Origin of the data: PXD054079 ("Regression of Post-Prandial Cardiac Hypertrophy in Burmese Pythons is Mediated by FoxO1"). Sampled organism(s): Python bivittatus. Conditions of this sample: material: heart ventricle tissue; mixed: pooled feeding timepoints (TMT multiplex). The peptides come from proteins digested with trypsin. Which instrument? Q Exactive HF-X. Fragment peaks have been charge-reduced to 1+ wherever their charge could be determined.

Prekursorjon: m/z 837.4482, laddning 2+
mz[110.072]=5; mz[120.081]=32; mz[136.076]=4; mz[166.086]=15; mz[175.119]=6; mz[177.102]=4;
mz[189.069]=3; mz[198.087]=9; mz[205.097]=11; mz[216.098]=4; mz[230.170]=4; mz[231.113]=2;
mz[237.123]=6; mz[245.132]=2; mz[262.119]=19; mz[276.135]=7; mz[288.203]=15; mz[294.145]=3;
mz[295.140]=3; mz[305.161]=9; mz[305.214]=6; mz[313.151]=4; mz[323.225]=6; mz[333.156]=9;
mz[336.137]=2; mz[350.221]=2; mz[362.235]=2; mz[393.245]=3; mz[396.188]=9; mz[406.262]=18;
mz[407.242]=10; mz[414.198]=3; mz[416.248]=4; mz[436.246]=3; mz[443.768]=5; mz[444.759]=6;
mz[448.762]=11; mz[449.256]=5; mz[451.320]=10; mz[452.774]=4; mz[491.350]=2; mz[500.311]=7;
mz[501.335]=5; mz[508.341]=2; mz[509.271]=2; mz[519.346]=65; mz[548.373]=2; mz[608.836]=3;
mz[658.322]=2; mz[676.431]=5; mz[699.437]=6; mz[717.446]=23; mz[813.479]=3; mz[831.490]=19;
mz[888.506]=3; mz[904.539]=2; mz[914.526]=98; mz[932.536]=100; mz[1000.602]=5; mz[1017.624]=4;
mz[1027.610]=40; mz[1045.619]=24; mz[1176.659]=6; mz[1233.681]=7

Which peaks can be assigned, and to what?
y1 +F at 166.086 | y2 +A at 237.123 | y3 +G at 294.145 | b1 +(tmtpro)-T at 406.262 | b2 +L at 519.346 | b4 +PT at 717.446 | b5 +N at 831.490 | b6 +T at 932.536 | b7 +L at 1045.619 | b8 +M at 1176.659 | b9 +G at 1233.681 | y3-H2O at 276.135 | b2-H2O at 501.335 | b4-H2O at 699.437 | b5-H2O at 813.479 | b6-H2O at 914.526 | b7-H2O at 1027.610 | a2 at 491.350 | a6 at 904.539 | a7 at 1017.624 | internal-GF-CO at 177.102 | internal-MG at 189.069 | internal-TN-H2O at 198.087 | internal-GF at 205.097 | internal-TN at 216.098 | internal-LM at 245.132 | internal-GFG at 262.119 | internal-PTN-H2O at 295.140 | internal-PTN at 313.151 | internal-GFGA at 333.156 | internal-MGF at 336.137 | internal-PTNT at 414.198 | internal-PTNTLM at 658.322 | imm(F) at 120.081 | tag ion at 305.214

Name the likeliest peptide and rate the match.
(tmtpro)-TLPTNTLMGFGAF, 0.99

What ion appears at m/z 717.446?
m/z 717.446 is labelled b4, which refers to the first 4 residues (TLPT), charge 1+.

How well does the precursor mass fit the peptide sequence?
Error 0.0 ppm vs. calculated m/z 837.4482.

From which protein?
Long-chain-fatty-acid--CoA ligase (ACSL1, A0A9F2QTX3), residues 24 to 36.